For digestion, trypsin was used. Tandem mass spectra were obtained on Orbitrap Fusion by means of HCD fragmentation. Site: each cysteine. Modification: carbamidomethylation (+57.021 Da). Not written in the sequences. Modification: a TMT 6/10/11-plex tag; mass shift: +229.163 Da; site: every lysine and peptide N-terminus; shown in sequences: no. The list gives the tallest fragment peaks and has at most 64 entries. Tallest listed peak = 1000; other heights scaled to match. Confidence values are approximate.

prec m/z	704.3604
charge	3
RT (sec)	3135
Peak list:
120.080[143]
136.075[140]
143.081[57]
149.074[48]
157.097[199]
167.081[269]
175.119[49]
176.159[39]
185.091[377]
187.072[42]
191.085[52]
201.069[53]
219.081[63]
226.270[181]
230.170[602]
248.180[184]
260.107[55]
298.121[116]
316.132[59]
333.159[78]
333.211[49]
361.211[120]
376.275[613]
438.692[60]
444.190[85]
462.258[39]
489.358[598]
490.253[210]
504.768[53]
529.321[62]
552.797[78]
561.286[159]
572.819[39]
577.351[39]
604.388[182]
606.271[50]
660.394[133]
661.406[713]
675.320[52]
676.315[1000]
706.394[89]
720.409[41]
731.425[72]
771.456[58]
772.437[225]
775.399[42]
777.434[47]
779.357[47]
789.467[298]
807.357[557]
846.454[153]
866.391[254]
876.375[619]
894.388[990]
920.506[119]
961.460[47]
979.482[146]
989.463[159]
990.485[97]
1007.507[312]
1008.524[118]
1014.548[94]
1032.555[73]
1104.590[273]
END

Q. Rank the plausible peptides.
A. {"MEADMSIPSMQGDLK": "secure"}

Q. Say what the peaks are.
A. y1 (376.275), y2 (489.358), y3 (604.388), y4 (661.406), y5 (789.467), y6 (920.506), y8 (1104.590), y8^2+ (552.797), b1 (361.211), b2 (490.253), b3 (561.286), b4 (676.315), b5 (807.357), b6 (894.388), y5-18 (771.456), y5-17 (772.437), b6-18 (876.375), b7-18 (989.463), a1 (333.211), a2 (462.258), a5 (779.357), a6 (866.391), internal PS-28 (157.097), internal PS-18 (167.081), internal PS (185.091), internal AD (187.072), internal MS-28 (191.085), internal MS-18 (201.069), internal MS (219.081), internal MQ (260.107), internal PSM-18 (298.121), internal PSM (316.132), internal PSMQ (444.190), tag ion (230.170)

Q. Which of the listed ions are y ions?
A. y1, y2, y3, y4, y5, y6 and y8.

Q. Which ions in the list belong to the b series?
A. b1, b2, b3, b4, b5 and b6.

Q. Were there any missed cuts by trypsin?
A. It has none.

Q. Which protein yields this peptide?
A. Protein AHNAK2 (AHNAK2, Q8IVF2), residues 4493 to 4507.